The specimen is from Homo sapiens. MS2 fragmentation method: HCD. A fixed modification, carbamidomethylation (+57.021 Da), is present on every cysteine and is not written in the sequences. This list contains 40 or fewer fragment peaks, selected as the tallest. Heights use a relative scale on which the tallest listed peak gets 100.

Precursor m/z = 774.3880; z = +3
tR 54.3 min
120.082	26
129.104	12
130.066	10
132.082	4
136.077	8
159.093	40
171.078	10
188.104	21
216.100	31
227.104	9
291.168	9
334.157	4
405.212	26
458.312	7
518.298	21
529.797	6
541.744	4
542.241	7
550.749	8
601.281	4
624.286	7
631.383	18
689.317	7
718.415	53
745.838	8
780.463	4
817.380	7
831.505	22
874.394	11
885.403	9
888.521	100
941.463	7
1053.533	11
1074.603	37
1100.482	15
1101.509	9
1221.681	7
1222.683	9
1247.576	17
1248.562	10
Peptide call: NTSEKEQGPEFWGLSLINSGK
ID confidence: 99%
Mods: none | Chemical formula: C102H157N27O35 | Calculated mass: 2320.1335 Da | Bond coverage: 13 of 20 | Source protein: Zinc finger and SCAN domain-containing protein 20 (ZSCAN20, P17040) | Position in protein: 264-284 | Observed mass: 2320.142 Da | Order not fixed by the main ion series: N1-T2, S3-E6, P9-E10, S19-K21
What each peak is: imm F (120.082) | y(1)-H2O (129.104) | imm W (159.093) | a(2) (188.104) | b(2) (216.100) | int. PE (227.104) | y(3) (291.168) | int. FW (334.157) | y(4) (405.212) | y(5) (518.298) | b(10)-H2O 2+ (541.744) | b(10)-NH3 2+ (542.241) | b(10) 2+ (550.749) | b(11) 2+ (624.286) | y(6) (631.383) | b(6) (689.317) | y(7) (718.415) | b(13) 2+ (745.838) | b(7) (817.380) | y(8) (831.505) | b(8) (874.394) | y(9) (888.521) | y(19) 2+ (1053.533) | y(10) (1074.603) | b(10) (1100.482) | y(11) (1221.681) | y(11) iso1 (1222.683) | b(11) (1247.576)